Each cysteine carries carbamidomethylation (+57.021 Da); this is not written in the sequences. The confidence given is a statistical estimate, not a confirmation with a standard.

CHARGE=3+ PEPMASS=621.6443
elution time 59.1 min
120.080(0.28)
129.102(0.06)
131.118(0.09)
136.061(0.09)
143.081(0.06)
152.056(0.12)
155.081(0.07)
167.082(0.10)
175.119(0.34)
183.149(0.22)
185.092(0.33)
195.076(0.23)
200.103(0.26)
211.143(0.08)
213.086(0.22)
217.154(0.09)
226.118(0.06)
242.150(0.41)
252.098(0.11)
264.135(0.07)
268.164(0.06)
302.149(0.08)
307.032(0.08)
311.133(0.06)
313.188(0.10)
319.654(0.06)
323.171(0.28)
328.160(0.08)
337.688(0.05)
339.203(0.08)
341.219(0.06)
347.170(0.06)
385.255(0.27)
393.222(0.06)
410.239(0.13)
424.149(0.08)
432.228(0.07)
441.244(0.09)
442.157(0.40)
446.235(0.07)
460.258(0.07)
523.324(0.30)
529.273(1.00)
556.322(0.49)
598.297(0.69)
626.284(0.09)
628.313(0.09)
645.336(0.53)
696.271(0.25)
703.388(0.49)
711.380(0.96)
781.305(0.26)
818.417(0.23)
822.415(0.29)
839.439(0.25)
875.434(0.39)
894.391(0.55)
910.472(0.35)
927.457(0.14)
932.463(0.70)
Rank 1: IQAQFGPLAQLS(ph)PQER
Confidence: 99%
PTMs: phosphorylation on S12
Chemical formula: C79H128N23O27P
Theoretical neutral mass: 1861.9088 Da
Precursor mass error: +1.2 ppm
Share of listed intensity explained: 50%
Cleavages seen: 7 of 15
Source protein: Signal transducer and activator of transcription 5B (STAT5B, P51692)
Location: 182-197
Order not shown by the fragments: I1-Q2, F5-G6, P7-L11, P13-E15
Peak assignments:
- y1, 175.119
- y4, 529.273
- y5, 696.271
- b2, 242.150
- b3, 313.188
- b4, 441.244
- b6, 645.336
- y5-H3PO4, 598.297
- y6-H3PO4, 711.380
- y7-H3PO4, 839.439
- y8-H3PO4, 910.472
- b6-NH3, 628.313
- int GP, 155.081
- int PL-CO, 183.149
- int QA, 200.103
- int PL, 211.143
- int PQ, 226.118
- int GPL, 268.164
- int FGP, 302.149
- int QAQ, 328.160
- int GPLA, 339.203
- int AQF, 347.170
- int PLAQ, 410.239
- int PLAQL, 523.324
- immonium F, 120.080

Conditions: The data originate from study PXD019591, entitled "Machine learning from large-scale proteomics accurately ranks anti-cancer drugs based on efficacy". The biological material was derived from Homo sapiens. Conditions of this sample: material: cancer cell line. Protein digestion was performed with trypsin. Measurements were performed with Q Exactive Plus as the instrument.